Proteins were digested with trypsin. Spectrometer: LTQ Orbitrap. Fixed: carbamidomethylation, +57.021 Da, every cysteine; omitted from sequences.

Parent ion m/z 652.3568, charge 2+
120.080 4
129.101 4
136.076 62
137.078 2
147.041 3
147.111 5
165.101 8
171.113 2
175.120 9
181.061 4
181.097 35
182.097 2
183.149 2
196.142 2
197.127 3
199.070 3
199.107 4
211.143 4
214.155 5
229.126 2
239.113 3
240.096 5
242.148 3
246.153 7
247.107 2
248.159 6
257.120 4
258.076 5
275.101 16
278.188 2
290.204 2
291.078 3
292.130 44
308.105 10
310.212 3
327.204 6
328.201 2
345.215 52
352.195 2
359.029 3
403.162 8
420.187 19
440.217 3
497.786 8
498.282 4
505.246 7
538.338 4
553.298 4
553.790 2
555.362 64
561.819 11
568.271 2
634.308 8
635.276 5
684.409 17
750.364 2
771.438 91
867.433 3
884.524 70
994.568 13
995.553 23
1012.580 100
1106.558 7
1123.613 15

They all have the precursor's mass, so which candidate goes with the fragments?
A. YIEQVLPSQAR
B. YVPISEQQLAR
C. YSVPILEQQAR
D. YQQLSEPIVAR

The answer is YQQLSEPIVAR, option D. Matching the b and y ions to the spectrum gives 2 for A, 2 for B, 2 for C and 10 for D.

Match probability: 0.99
Fragment matches:
* 175.120 = y1
* 246.153 = y2
* 555.362 = y5
* 278.188 = y5²⁺
* 684.409 = y6
* 771.438 = y7
* 884.524 = y8
* 1012.580 = y9
* 292.130 = b2
* 420.187 = b3
* 229.126 = y2-NH3
* 328.201 = y3-NH3
* 538.338 = y5-NH3
* 994.568 = y9-H2O
* 995.553 = y9-NH3
* 497.786 = y9-H2O²⁺
* 498.282 = y9-NH3²⁺
* 1123.613 = y10-NH3
* 561.819 = y10-H2O²⁺
* 275.101 = b2-NH3
* 403.162 = b3-NH3
* 171.113 = int(VA)
* 183.149 = int(PI-CO)
* 211.143 = int(PI)
* 214.155 = int(QL-CO)
* 242.148 = int(QL)
* 310.212 = int(PIV)
* 136.076 = Imm-Y
* 137.078 = Imm-Y M+1